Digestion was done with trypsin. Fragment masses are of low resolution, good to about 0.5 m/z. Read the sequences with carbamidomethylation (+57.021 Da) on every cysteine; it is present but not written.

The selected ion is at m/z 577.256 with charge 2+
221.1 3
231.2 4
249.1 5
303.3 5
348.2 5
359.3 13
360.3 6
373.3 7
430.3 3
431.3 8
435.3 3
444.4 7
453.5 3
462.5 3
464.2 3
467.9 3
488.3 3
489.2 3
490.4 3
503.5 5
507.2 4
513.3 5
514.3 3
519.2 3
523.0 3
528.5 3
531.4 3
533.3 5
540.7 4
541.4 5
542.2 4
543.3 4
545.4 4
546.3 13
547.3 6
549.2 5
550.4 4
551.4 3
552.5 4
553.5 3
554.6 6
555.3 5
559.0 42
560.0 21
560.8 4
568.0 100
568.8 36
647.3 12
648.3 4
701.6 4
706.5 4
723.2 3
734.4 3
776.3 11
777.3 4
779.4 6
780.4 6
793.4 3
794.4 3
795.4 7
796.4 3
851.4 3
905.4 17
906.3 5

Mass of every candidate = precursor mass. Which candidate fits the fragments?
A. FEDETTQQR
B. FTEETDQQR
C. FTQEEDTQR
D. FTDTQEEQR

Selected: B, FTEETDQQR.

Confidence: 90%
Fragment annotation:
| m/z | ion |
|---|---|
| 221.1 | a2 |
| 231.2 | b2-H2O |
| 249.1 | b2 |
| 303.3 | y2 |
| 431.3 | y3 |
| 507.2 | b4 |
| 546.3 | y4 |
| 547.3 | y4 isotope |
| 568.0 | parent-H2O++ |
| 647.3 | y5 |
| 648.3 | y5 isotope |
| 776.3 | y6 |
| 777.3 | y6 isotope |
| 851.4 | b7 |
| 905.4 | y7 |
| 906.3 | y7 isotope |